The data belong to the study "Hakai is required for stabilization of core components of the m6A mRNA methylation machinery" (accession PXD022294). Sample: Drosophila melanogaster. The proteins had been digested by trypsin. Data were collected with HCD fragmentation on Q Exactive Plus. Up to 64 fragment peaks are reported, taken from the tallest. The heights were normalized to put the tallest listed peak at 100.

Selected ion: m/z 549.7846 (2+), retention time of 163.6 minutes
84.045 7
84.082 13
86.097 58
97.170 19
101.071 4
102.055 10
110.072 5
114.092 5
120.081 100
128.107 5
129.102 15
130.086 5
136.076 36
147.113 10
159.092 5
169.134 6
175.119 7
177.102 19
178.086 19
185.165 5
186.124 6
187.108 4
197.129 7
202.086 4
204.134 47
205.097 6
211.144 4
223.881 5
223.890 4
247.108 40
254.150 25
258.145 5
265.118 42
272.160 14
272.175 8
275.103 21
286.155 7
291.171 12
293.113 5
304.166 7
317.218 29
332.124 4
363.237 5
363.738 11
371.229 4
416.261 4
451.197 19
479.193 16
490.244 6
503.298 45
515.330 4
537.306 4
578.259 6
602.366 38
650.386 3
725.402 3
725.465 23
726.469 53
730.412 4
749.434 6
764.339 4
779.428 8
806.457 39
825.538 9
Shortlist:
1. EYGFVWIGK: 99%
Formula: C55H75N11O13
Monoisotopic mass: 1097.5546 Da
Mass error: +0.1 ppm
Matched intensity: 63%
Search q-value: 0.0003
Protein: Staphylococcal nuclease domain-containing protein 1 (Tudor-SN, Q9W0S7)
Organism: Drosophila melanogaster
Stretches of unproven order: E1-Y2
Ions assigned:
  120.081 imm. F
  86.097 imm. L/I
  204.134 y2
  503.298 y4
  265.118 a2
  806.457 y7
  602.366 y5
  136.076 imm. Y
  317.218 y3
  275.103 b2-H2O
  177.102 GF-CO internal
  479.193 b4-H2O
  129.102 y1-H2O
  84.082 imm. K-NH3
  147.113 y1
  102.055 a1
  304.166 GFV internal
  286.155 VW internal
  84.045 imm. E-H2O
  490.244 GFVW internal
  578.259 b5-H2O
  205.097 GF internal
  186.124 y2-H2O
  749.434 y6
  159.092 imm. W
  293.113 b2
  130.086 y1-NH3
  764.339 b6-H2O
  187.108 y2-NH3
  332.124 b3-H2O
Looks chimeric with: ASIVPLVAGLR (2+, m/z 548.35): y1 175.119, b3 272.160, b4 371.229, y4 416.261, y5 515.330, y7 725.465